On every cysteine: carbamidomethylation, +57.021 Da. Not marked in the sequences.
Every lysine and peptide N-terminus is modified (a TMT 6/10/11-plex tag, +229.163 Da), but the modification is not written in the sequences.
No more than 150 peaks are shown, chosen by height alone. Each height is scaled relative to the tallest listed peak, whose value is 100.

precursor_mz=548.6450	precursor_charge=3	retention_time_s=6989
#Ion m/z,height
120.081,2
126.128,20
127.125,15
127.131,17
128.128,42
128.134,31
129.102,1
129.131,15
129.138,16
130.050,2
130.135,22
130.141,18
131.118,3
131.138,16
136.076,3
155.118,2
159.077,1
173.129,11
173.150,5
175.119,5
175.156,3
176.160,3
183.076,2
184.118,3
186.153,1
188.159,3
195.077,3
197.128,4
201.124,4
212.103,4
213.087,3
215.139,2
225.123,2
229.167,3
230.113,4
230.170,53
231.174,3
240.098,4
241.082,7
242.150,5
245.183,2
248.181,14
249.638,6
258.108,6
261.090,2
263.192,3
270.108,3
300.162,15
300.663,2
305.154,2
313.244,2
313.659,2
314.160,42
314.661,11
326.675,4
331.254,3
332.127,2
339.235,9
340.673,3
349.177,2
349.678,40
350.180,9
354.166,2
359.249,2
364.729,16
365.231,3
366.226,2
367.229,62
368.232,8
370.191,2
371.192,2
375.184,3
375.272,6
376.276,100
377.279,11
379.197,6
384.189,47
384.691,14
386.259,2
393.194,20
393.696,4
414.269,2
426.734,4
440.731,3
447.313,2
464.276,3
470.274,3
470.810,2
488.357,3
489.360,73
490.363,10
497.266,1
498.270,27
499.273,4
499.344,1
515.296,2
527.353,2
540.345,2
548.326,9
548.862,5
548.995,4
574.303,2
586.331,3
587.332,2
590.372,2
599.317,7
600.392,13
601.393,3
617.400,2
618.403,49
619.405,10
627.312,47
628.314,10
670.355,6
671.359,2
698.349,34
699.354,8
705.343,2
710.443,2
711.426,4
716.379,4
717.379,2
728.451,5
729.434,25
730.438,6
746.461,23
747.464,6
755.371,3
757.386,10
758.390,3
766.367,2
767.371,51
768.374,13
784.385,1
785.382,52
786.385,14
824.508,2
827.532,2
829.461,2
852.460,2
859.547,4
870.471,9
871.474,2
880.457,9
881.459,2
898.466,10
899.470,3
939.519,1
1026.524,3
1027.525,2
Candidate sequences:
#1 HMEASLQELK [near certain, 99%]
PTMs: only the fixed ones | Elemental formula: C66[13C]8H124N16[15N]2O21S | Calculated mass: 1642.9118 Da | Explained intensity: 86% | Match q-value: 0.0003 | Protein: Insulin-like growth factor-binding protein 5 (IGFBP5, P24593) | Species: Homo sapiens | Observed mass: 1642.913 Da
Ions assigned: 126.128 tag reporter, 127.125 tag reporter, 127.131 tag reporter, 128.128 tag reporter, 128.134 tag reporter, 129.131 tag reporter, 129.138 tag reporter, 130.135 tag reporter, 130.141 tag reporter, 131.138 tag reporter, 159.077 internal-AS, 173.129 internal-SL-CO, 184.118 b1++, 201.124 internal-SL, 230.113 internal-QE-CO, 230.170 tag ion, 231.174 tag ion 13C, 240.098 internal-QE-H2O, 242.150 internal-LQ, 245.183 y2++, 249.638 b2++, 258.108 internal-QE, 261.090 internal-ME, 305.154 b3-H2O++, 314.160 b3++, 314.661 b3++ 13C, 332.127 internal-MEA, 339.235 a1, 340.673 b4-H2O++, 349.678 b4++, 350.180 b4++ 13C, 359.249 y1-NH3, 364.729 y4-H2O++, 365.231 y4-H2O++ 13C, 367.229 b1, 368.232 b1 13C, 371.192 internal-LQE, 376.276 y1, 377.279 y1 13C, 384.189 b5-H2O++, 384.691 b5-H2O++ 13C, 393.194 b5++, 393.696 b5++ 13C, 440.731 b6-H2O++, 470.274 a2, 489.360 y2, 490.363 y2 13C, 498.270 b2, 499.273 b2 13C, 599.317 a3, 600.392 y3-H2O, 601.393 y3-H2O 13C, 618.403 y3, 619.405 y3 13C, 627.312 b3, 628.314 b3 13C, 670.355 a4, 671.359 a4 13C, 698.349 b4, 699.354 b4 13C, 728.451 y4-H2O, 729.434 y4-NH3, 730.438 y4-NH3 13C, 746.461 y4, 747.464 y4 13C, 757.386 a5, 758.390 a5 13C, 767.371 b5-H2O, 768.374 b5-H2O 13C, 785.382 b5, 786.385 b5 13C, 859.547 y5, 870.471 a6, 871.474 a6 13C, 880.457 b6-H2O, 881.459 b6-H2O 13C, 898.466 b6, 899.470 b6 13C, 1026.524 b7, 1027.525 b7 13C

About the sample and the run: Source species: Homo sapiens. Recorded for this sample: material: lung tissue; clinical group: never-smoker lung adenocarcinoma without EGFR or ALK alteration; extract: tryptic peptides, high-pH reversed-phase fraction, global proteome; fraction: 10. Enzyme used for proteolysis: trypsin. Setup: Q Exactive, HCD.